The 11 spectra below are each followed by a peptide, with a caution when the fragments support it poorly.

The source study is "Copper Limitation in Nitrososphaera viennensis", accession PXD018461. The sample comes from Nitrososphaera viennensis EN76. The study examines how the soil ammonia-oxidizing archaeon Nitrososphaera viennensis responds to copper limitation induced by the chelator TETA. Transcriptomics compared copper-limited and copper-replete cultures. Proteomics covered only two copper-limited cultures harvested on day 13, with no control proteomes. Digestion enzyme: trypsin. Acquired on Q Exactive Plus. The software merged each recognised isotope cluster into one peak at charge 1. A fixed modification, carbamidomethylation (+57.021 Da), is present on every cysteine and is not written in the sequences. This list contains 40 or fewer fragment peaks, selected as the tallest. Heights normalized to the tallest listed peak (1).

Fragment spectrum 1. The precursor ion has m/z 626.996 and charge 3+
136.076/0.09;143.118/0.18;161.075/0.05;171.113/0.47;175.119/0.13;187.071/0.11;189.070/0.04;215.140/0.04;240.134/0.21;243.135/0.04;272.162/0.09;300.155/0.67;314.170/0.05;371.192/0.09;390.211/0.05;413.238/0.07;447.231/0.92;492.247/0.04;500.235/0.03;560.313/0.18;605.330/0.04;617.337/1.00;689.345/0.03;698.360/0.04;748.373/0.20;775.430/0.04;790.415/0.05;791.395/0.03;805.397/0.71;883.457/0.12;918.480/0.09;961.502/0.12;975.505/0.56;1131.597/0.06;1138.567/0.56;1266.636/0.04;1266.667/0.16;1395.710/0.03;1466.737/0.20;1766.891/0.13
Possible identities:
* LGELAEKYGLGMGLGSQR [almost certain, 99%]
PTMs: none
Elemental formula: C81H135N23O26S
Monoisotopic mass: 1877.9669 Da
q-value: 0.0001
Protein match: Isopentenyl-diphosphate delta-isomerase (fni, A0A060HHI3)
Species: Nitrososphaera viennensis
Explained peaks:
617.34 → y6
447.23 → y4
805.40 → y8
300.16 → b3
1138.57 → y11
975.51 → y10
171.11 → b2
748.37 → y7
1466.74 → y14
560.31 → y5
143.12 → a2
1266.67 → y12
175.12 → y1
883.46 → y17++
961.50 → b9
187.07 → int GE
272.16 → a3
918.48 → y9
136.08 → imm. Y
371.19 → int GELA
413.24 → b4
1131.60 → b11
390.21 → y3
161.08 → int GM-CO
790.42 → y15++
314.17 → int ELA
698.36 → y13++
243.14 → int EL
492.25 → int AEKY
189.07 → int GM
215.14 → int EL-CO
1395.71 → y13
689.35 → y13-H2O++

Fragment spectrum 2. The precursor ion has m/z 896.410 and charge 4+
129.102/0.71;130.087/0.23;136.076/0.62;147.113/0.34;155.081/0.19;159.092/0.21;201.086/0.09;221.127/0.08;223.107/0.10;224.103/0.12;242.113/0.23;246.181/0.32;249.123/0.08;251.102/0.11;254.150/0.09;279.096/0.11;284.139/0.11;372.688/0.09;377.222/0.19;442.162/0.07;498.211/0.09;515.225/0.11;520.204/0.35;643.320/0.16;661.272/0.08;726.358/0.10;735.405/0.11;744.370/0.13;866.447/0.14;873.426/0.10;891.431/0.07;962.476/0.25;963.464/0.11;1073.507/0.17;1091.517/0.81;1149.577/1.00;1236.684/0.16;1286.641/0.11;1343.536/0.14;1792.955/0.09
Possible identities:
* KTFEHTFAEPGSYDYYCSLHPWMTGTVMVK [highly likely, 90%]
PTMs: only the fixed ones
Elemental formula: C164H232N38O47S3
Monoisotopic mass: 3581.6094 Da
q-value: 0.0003
Protein match: Copper-containing nitrite reductase (NVIE_019250, A0A060HHW1)
Species: Nitrososphaera viennensis
Explained peaks:
1149.58 → y10
1091.52 → b9
129.10 → y1-H2O
136.08 → imm. Y
520.20 → int PGSYD
147.11 → y1
246.18 → y2
962.48 → b8
130.09 → y1-NH3
242.11 → int PGS
159.09 → imm. W
377.22 → b3
155.08 → int PG
1073.51 → b9-H2O
643.32 → b5
866.45 → y8
744.37 → b6
224.10 → int PGS-H2O
279.10 → int YD
284.14 → int PW
1286.64 → y11
515.23 → int TFEH
735.41 → y7
251.10 → int SY
873.43 → b7-H2O
223.11 → int SY-CO
726.36 → b6-H2O
372.69 → b6++
498.21 → int CSLH
201.09 → int AE
221.13 → int TF-CO
249.12 → int TF
891.43 → b7
442.16 → int YDY

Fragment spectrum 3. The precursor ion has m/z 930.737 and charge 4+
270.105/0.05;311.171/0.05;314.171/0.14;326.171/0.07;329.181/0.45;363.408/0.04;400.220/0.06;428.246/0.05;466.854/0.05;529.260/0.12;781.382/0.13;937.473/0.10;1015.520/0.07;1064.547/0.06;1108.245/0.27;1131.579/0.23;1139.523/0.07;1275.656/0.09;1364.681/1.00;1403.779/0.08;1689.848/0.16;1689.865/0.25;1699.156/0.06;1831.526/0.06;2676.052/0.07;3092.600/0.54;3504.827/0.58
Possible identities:
* SQLAEVPYQEIRDIFLKPEVPKSDGVSFGEVSR [highly likely, 90%]
PTMs: none
Elemental formula: C167H263N43O53
Monoisotopic mass: 3718.9206 Da
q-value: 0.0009
Protein match: Flap endonuclease 1 (fen, A0A060HFX3)
Species: Nitrososphaera viennensis
Explained peaks:
1364.68 → y13
3504.83 → y31
3092.60 → y27
329.18 → b3
1689.85 → y16
314.17 → int LAE
781.38 → y7
529.26 → b5
937.47 → y9
326.17 → int EVP
1139.52 → y11
1064.55 → y28+++
400.22 → b4
311.17 → b3-H2O

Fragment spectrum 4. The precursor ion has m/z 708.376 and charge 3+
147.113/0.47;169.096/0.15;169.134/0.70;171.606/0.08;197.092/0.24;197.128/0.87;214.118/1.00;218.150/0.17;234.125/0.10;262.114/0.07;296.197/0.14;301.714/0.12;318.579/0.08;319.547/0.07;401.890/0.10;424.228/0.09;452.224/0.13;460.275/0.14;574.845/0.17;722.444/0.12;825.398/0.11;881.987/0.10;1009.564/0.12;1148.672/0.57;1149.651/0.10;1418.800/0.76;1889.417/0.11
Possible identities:
* VNFTGGEPLAQHEAVIELAK [highly likely, 90%]
PTMs: none
Elemental formula: C95H151N25O30
Monoisotopic mass: 2122.1059 Da
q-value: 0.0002
Protein match: 7-carboxy-7-deazaguanine synthase (queE, A0A060HQZ9)
Species: Nitrososphaera viennensis
Explained peaks:
214.12 → b2
1418.80 → y13
147.11 → y1
197.09 → b2-NH3
218.15 → y2
460.28 → y4
1009.56 → y9
881.99 → y17++

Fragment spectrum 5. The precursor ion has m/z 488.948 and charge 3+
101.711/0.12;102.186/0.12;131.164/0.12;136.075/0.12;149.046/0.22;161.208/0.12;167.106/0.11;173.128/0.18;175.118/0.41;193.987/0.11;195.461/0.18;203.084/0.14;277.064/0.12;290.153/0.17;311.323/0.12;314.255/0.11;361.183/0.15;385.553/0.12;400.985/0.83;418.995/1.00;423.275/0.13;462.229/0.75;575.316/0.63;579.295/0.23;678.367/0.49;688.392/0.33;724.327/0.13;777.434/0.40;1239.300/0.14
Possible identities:
* LRHGDVVLLTADR [almost certain, 99%]
PTMs: none
Elemental formula: C63H109N21O19
Monoisotopic mass: 1463.8209 Da
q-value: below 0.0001
Protein match: Putative urease accessory protein UreE (ureE, A0A060HR96)
Species: Nitrososphaera viennensis
Explained peaks:
462.23 → y4
575.32 → y5
678.37 → b6
175.12 → y1
777.43 → b7
688.39 → y6
579.30 → b5
290.15 → b5++
361.18 → y3

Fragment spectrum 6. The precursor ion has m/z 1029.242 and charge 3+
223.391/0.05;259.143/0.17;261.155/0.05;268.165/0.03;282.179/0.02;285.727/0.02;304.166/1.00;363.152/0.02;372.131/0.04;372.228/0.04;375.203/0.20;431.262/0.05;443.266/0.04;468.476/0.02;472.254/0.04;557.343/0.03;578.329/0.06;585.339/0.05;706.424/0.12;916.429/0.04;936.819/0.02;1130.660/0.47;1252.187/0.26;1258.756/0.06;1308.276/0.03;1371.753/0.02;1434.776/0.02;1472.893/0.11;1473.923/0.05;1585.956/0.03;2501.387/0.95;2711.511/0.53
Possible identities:
* GFVAPLPNCTTTGLAITLKPVLDKFGINK [highly likely, 90%]
PTMs: only the fixed ones
Elemental formula: C142H233N35O39S
Monoisotopic mass: 3084.7046 Da
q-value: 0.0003
Protein match: aspartate-semialdehyde dehydrogenase (asd, A0A060HJF8)
Species: Nitrososphaera viennensis
Explained peaks:
304.17 → b3
2501.39 → y23
2711.51 → y25
1130.66 → y10
375.20 → b4
706.42 → y6
1472.89 → y13
1258.76 → y11
578.33 → y5
585.34 → b6
431.26 → y4
261.16 → y2
472.25 → b5
372.13 → int PNC
268.17 → int VAP
557.34 → a6
1585.96 → y14

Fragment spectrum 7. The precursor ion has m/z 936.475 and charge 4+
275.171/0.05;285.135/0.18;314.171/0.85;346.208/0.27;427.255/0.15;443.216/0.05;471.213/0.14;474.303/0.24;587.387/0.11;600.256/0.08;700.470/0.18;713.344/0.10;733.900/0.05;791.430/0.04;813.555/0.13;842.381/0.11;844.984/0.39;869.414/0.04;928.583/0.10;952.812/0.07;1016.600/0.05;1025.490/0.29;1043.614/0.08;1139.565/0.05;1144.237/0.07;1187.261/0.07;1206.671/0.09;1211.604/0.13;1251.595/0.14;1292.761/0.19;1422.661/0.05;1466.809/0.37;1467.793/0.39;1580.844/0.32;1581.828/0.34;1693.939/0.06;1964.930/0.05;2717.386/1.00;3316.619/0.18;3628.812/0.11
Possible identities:
* LAELEWFHPIQSSSASEHINPYYDDLLLKAQK [highly likely, 90%]
PTMs: none
Elemental formula: C172H256N42O52
Monoisotopic mass: 3741.8679 Da
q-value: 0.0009
Protein match: A-type ATP synthase subunit I (atpI, A0A060HN12)
Species: Nitrososphaera viennensis
Explained peaks:
2717.39 → y24
314.17 → b3
1580.84 → y13
1025.49 → b18++
346.21 → y3
474.30 → y4
3316.62 → y28
700.47 → y6
285.14 → int FH
427.26 → b4
471.21 → int WFH
813.56 → y7
587.39 → y5
928.58 → y8
1206.67 → y10
1043.61 → y9
600.26 → int EWFH
275.17 → y2
443.22 → int AELE
733.90 → y12++

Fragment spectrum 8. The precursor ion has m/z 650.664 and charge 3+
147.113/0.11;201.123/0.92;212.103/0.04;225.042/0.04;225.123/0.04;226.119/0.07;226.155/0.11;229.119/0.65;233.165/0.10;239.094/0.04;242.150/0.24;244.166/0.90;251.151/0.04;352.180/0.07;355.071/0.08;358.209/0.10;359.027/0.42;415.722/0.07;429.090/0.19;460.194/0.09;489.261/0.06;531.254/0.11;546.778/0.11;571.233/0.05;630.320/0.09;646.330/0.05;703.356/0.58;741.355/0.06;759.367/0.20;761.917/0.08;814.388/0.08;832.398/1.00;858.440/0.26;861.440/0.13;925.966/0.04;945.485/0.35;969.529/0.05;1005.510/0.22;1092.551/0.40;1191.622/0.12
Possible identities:
* VETDKWVFIEGCKNPK [almost certain, 99%]
PTMs: only the fixed ones
Elemental formula: C88H136N22O26S
Monoisotopic mass: 1948.9717 Da
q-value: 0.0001
Protein match: Archaeal thermosome (ths5, A0A060HJE7)
Species: Nitrososphaera viennensis
Explained peaks:
832.40 → y7
201.12 → a2
244.17 → y2
229.12 → b2
703.36 → y6
1092.55 → y9
945.49 → y8
858.44 → b7
1005.51 → b8
759.37 → b6
861.44 → y14++
1191.62 → y10
147.11 → y1
226.16 → y2-H2O
531.25 → int TDKW
546.78 → y9++
358.21 → y3
814.39 → y7-H2O
352.18 → y6++
741.36 → b6-H2O
646.33 → y5
925.97 → y15++
212.10 → int NP

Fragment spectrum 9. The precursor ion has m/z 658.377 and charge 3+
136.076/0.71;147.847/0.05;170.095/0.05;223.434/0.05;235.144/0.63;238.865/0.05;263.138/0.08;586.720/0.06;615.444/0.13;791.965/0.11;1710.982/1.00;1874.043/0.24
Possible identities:
* VYGAAIEIIDRLRDQLK [about even, 60%]
* other [about even, 40%]
Explained peaks:
1710.98 → y15
136.08 → imm. Y
235.14 → a2
1874.04 → y16
791.97 → y13++
263.14 → b2

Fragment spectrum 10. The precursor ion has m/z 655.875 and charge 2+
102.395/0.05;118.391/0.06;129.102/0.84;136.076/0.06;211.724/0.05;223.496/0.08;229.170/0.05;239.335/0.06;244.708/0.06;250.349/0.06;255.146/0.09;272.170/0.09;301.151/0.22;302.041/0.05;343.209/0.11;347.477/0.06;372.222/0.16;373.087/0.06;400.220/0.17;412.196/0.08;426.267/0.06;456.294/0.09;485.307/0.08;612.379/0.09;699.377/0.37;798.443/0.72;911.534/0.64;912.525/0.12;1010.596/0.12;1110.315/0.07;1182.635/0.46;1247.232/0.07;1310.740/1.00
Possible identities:
* KGDVLVNEIAPR [almost certain, 99%]
PTMs: none
Elemental formula: C57H99N17O18
Monoisotopic mass: 1309.7354 Da
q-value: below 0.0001
Protein match: N5-carboxyaminoimidazole ribonucleotide synthase (purK, A0A060HMB6)
Species: Nitrososphaera viennensis
Explained peaks:
1310.74 → precursor
798.44 → y7
911.53 → y8
1182.64 → y11
699.38 → y6
301.15 → b3
400.22 → b4
372.22 → a4
1010.60 → y9
343.21 → y3
272.17 → y2
612.38 → b6
255.15 → y2-NH3
456.29 → y4

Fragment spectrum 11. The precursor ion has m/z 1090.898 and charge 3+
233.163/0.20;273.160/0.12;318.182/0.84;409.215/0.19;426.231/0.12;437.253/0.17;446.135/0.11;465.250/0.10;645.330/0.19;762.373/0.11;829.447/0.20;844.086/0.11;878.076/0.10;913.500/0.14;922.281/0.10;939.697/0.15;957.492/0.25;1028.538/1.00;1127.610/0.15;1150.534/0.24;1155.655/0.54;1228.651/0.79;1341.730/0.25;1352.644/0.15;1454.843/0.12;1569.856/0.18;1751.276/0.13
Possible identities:
* FAVFPAEKPDLADNSVDLITVAQALHWFR [highly likely, 90%]
PTMs: none
Elemental formula: C153H228N38O42
Monoisotopic mass: 3269.6873 Da
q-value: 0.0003
Protein match: Putative SAM-dependent methyltransferase (NVIE_015220, A0A060HRD8)
Species: Nitrososphaera viennensis
Explained peaks:
1028.54 → y8
318.18 → b3
1228.65 → y10
957.49 → y7
1341.73 → y11
829.45 → y6
645.33 → y4
1569.86 → y13
437.25 → a4
1127.61 → y9
426.23 → int PAEK
1454.84 → y12
762.37 → b7
465.25 → b4